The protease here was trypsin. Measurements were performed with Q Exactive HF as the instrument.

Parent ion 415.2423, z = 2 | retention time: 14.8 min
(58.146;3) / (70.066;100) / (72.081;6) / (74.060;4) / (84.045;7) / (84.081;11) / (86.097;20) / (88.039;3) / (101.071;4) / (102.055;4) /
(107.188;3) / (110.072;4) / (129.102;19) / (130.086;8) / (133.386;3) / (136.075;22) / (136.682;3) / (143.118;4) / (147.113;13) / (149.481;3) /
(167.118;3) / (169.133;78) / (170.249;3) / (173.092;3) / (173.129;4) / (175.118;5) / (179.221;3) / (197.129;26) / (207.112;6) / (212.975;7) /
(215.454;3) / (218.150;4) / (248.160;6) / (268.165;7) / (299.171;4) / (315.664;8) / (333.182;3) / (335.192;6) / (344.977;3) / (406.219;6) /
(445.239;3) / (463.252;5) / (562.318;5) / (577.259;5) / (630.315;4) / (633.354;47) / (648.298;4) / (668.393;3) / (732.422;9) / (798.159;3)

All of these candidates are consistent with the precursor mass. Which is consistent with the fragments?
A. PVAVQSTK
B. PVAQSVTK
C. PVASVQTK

Best fit: A
Ion matches (b and y): 9 for A, 7 for B and 7 for C.

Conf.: almost certain, 99%
Fragment assignments: 70.07 (imm(P)) | 72.08 (imm(V)) | 74.06 (imm(T)) | 84.05 (imm(Q-17)) | 84.08 (imm(K-17)) | 101.07 (imm(Q)) | 129.10 (y1-18) | 130.09 (y1-17) | 147.11 (y1) | 169.13 (a2) | 197.13 (b2) | 248.16 (y2) | 268.17 (b3) | 299.17 (AVQ internal) | 335.19 (y3) | 445.24 (y4-18) | 463.25 (y4) | 562.32 (y5) | 633.35 (y6) | 732.42 (y7)